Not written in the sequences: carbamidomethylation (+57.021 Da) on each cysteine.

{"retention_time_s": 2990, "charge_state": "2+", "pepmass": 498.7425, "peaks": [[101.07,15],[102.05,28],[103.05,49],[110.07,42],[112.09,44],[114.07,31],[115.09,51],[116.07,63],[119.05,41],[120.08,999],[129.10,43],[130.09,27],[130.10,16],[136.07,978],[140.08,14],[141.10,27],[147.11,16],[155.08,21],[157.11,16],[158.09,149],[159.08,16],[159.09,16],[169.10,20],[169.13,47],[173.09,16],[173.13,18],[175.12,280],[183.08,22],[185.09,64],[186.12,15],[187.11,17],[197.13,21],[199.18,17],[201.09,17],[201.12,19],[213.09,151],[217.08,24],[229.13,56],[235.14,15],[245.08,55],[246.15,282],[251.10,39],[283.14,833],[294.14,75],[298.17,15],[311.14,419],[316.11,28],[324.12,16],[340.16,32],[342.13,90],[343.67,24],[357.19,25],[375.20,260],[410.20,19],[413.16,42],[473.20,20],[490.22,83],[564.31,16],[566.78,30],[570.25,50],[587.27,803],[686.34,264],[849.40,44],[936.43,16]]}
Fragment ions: 120.08 [immonium F] | 136.07 [immonium Y] | 283.14 [a2] | 587.27 [y5] | 311.14 [b2] | 246.15 [y2] | 175.12 [y1] | 686.34 [y6] | 375.20 [y3] | 213.09 [internal PD] | 158.09 [y1-NH3] | 342.13 [internal PDE] | 490.22 [y4] | 294.14 [y5++] | 185.09 [internal PD-CO] | 229.13 [y2-NH3] | 245.08 [internal DE] | 570.25 [y5-NH3] | 169.13 [internal VP-CO] | 112.09 [immonium R-NH3] | 849.40 [y7] | 413.16 [internal PDEA] | 316.11 [internal DEA] | 102.05 [immonium E] | 357.19 [y3-H2O] | 217.08 [internal DE-CO] | 343.67 [y6++] | 183.08 [internal EA-H2O] | 197.13 [internal VP] | 473.20 [y4-NH3] | 410.20 [b3] | 201.09 [internal EA] | 324.12 [internal PDE-H2O] | 157.11 [y1-H2O] | 173.09 [internal EA-CO]
Peptide: FYVPDEAR (confidence 0.99)
Modifications: none | Molecular formula: C46H65N11O14 | Calculated mass: 995.4712 Da | Mass error: -0.8 ppm | Intensity explained: 89% | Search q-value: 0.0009 | From protein: Large ribosomal subunit protein uL30 (bma-rpl-7, A0A0I9N3I6) | Precursor neutral mass: 995.470 Da | Residues whose order the peaks leave open: none

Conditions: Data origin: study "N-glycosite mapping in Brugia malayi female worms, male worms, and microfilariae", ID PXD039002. Source species: Brugia malayi. The sample: material: microfilariae; time: microfilariae; treatment: PNGase F deglycosylation in 18O water; extract: total tryptic peptides (no enrichment). Proteolysis: trypsin. Note that the data were acquired on Q Exactive with HCD fragmentation.